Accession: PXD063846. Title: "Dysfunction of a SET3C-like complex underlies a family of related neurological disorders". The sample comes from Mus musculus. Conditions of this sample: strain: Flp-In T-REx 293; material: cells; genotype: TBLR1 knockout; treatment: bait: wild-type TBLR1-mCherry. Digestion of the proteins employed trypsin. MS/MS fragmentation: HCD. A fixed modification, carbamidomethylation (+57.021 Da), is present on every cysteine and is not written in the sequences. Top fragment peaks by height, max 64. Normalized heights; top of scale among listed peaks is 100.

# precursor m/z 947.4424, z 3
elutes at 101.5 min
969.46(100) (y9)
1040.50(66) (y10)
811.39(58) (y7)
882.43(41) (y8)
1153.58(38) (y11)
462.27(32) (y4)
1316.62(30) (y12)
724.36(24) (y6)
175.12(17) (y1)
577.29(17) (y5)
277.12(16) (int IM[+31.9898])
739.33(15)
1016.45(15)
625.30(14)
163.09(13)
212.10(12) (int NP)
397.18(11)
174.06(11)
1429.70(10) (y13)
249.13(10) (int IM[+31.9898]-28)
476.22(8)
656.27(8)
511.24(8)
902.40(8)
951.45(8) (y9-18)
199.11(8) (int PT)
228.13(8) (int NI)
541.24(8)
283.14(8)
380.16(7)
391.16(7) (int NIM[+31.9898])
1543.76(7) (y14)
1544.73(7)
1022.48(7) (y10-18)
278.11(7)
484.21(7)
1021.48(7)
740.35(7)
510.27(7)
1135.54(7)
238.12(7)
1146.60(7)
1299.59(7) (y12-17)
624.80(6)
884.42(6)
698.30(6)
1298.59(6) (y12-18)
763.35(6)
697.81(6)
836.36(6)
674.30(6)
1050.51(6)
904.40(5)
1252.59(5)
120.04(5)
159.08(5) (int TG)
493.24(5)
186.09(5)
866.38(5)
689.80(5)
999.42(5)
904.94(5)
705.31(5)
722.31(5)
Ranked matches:
1. WSPTGPATSNPNSNIM[+31.9898]LASASFDSTVR (40%)
2. another sequence or form (60%)
Observed mass: 2839.305 Da